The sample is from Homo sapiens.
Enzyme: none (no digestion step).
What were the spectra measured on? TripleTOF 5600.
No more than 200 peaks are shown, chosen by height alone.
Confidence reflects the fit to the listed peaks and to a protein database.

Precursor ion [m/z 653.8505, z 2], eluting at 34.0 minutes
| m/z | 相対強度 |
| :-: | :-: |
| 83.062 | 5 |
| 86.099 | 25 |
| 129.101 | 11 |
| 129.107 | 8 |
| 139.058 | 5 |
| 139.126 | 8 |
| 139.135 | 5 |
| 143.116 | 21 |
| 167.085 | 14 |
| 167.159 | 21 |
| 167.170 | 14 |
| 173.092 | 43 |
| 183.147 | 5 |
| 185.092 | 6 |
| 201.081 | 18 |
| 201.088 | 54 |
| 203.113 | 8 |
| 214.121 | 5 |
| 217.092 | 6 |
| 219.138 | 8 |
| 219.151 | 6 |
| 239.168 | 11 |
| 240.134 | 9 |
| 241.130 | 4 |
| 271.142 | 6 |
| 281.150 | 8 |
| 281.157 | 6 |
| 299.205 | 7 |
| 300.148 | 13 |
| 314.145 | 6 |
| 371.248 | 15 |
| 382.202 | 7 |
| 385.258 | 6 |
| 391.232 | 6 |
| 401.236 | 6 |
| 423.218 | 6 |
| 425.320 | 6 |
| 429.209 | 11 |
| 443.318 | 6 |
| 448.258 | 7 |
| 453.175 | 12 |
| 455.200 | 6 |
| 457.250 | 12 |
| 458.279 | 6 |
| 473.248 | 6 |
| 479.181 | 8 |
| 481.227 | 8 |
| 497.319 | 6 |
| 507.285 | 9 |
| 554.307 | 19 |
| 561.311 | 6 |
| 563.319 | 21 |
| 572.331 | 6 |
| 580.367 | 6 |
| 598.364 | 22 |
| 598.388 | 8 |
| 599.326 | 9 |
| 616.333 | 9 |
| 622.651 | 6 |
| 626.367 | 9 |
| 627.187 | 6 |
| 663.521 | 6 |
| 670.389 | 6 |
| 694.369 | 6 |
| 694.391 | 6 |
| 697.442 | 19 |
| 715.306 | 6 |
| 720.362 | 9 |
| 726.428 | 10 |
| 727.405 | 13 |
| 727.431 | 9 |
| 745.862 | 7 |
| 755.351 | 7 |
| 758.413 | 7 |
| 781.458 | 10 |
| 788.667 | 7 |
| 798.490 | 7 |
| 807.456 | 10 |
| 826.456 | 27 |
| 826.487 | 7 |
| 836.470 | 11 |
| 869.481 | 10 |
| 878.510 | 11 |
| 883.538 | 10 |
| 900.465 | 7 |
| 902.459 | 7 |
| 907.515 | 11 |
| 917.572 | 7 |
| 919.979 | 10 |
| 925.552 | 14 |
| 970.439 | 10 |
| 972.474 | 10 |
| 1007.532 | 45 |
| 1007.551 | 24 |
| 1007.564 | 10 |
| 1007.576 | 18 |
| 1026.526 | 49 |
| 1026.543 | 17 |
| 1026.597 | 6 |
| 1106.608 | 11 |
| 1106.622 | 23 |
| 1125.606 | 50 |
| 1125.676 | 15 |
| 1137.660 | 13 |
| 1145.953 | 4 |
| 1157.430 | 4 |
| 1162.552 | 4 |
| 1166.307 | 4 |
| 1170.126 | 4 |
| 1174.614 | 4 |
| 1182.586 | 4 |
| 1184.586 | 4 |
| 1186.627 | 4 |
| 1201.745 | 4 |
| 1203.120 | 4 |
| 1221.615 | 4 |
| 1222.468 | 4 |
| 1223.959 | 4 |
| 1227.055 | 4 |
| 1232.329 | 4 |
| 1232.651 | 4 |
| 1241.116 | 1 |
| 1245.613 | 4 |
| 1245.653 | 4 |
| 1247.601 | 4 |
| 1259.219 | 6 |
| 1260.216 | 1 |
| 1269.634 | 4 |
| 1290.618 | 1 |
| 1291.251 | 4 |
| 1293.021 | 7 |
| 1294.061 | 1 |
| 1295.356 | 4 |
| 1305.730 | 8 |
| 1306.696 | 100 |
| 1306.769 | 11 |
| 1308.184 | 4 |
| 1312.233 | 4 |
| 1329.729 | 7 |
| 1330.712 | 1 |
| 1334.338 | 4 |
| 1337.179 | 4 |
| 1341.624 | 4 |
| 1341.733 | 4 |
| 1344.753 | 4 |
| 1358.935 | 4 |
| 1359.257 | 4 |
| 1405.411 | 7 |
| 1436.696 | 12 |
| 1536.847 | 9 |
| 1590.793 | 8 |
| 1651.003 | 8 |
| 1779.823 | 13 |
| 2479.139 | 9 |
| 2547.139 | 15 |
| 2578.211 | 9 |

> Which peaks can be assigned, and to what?
281.150 y2 +VY | 694.391 y5 +REK | 878.510 y7 +AL | 1007.551 y8 +E | 1106.622 y9 +V | 201.088 b2 +AE | 1026.543 b9 | 563.319 b10++ +V | 391.232 y3-H2O | 554.307 b10-H2O++ | 173.092 a2 | 1306.696 precursor | 86.099 imm. L/I

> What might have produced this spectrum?
AEVEALREKVY - 99%

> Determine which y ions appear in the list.
y2, y5, y7, y8 and y9.

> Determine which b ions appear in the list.
b2, b9 and b10.